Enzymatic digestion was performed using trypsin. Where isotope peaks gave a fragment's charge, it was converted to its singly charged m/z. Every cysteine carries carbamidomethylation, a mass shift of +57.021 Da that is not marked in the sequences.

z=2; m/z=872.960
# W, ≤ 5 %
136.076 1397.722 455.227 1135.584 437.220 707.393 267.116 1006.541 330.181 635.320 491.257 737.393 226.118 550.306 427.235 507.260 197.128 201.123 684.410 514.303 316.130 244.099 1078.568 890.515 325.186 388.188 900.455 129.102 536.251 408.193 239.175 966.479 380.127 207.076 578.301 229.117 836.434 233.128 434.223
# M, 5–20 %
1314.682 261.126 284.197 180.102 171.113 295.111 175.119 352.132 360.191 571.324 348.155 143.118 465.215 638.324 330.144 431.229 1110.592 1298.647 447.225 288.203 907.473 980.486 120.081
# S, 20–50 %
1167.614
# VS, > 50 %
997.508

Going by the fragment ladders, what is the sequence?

Precursor neutral mass is 1743.905 Da (m/z 872.960, charge state 2+).

Take water plus a proton (19.018) as the start and read the y series from the C-terminus:
y1 175.119: +156.101 = R
y 491.257: +316.138 = possibly C(+57.02) + R (order not shown)
y 638.324: +147.067 = F
y 737.393: +99.069 = V
y 900.455: +163.062 = Y
y 997.508: +97.053 = P
y 1110.592: +113.084 = L/I
y 1167.614: +57.022 = G
y 1314.682: +147.068 = F
Gap from the last y ion to MH+: 430.23 = a gap, not read here

b ladder from the N-terminus, baseline proton = 1.007:
b2 171.113: +170.106 = possibly A + V, or G + L/I (order not shown)
b3 284.197: +113.084 = L/I
b4 431.229: +147.032 = M(+15.99)
b5 578.301: +147.072 = F
b6 635.320: +57.019 = G

Combined: [170.106 Da]LM[Oxidation]FGLPYVF[316.138 Da]R. These steps give only the mass of each gap. L stands for leucine or isoleucine, which have the same mass.

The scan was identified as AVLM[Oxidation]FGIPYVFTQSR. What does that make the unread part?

AV weighs 170.106, for the gap of 170.106.
TQS weighs 316.138, for the gap of 316.138.
The whole peptide comes to 1743.902 Da, against 1743.905 measured.

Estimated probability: 99%
Ion assignments: 997.508 y8, 1167.614 y10, 1314.682 y11, 261.126 int LM[Oxidation], 284.197 b3, 171.113 b2, 295.111 int M[Oxidation]F, 175.119 y1, 352.132 int M[Oxidation]FG, 360.191 int VLM[Oxidation], 571.324 b6-CH4SO, 143.118 a2, 465.215 int LM[Oxidation]FG, 638.324 y5, 431.229 b4, 1110.592 y9, 980.486 y8-NH3, 120.081 immonium F, 136.076 immonium Y, 1397.722 y12-CH4SO, 267.116 int M[Oxidation]F-CO, 635.320 b6, 491.257 y4, 737.393 y6, 550.306 a5, 507.260 int VLM[Oxidation]F, 684.410 b7-CH4SO, 514.303 b5-CH4SO, 900.455 y7, 408.193 int LM[Oxidation]F, 578.301 b5